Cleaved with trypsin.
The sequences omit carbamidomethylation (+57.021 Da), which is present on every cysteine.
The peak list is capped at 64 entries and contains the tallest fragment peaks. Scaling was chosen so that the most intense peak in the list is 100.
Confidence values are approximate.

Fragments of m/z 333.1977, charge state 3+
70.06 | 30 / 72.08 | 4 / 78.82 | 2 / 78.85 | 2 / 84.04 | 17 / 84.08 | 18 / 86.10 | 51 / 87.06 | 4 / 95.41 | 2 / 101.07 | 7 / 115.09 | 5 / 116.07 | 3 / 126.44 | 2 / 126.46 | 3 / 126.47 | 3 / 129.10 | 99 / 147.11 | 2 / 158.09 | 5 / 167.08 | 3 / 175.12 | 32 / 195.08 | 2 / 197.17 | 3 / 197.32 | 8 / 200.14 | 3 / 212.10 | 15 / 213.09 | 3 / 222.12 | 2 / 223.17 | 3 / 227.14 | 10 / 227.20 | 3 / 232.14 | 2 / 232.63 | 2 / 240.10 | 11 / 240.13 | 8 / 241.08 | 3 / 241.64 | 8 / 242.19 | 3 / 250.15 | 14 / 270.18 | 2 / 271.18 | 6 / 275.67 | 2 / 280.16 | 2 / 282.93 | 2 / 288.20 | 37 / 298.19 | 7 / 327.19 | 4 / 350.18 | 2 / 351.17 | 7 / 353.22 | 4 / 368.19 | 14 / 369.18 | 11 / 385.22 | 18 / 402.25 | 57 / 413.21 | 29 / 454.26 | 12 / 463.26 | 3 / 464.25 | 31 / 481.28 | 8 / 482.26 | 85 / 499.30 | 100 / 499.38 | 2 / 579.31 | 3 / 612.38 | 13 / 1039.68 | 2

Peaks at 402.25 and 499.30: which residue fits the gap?
A gap of 97.05 fits proline (P), residue mass 97.05.

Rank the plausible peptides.
QEKLPNLR
Estimated confidence: high

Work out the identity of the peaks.
y4+: 499.30
b4-NH3+: 482.26
y3+: 402.25
Imm-L/I: 86.10
y2+: 288.20
y1+: 175.12
Imm-P: 70.06
y3-NH3+: 385.22
Imm-K-NH3: 84.08
Imm-E-H2O: 84.04
internal PN: 212.10
b3-H2O+: 368.19
y4++: 250.15
y5+: 612.38
b3-NH3+: 369.18
b2-H2O+: 240.10
b4-H2O+: 481.28
y4-NH3++: 241.64
a1+: 101.07
y2-NH3+: 271.18
y1-NH3+: 158.09
precursor-H2O+++: 327.19
Imm-N: 87.06
b2-NH3+: 241.08
b5-NH3+: 579.31
internal KL: 242.19

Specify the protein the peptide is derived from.
diacylglycerol cholinephosphotransferase (SMACR_05436, A0A8S8ZI41), residues 6 to 13.

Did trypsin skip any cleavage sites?
1, on the C-terminal side of K3.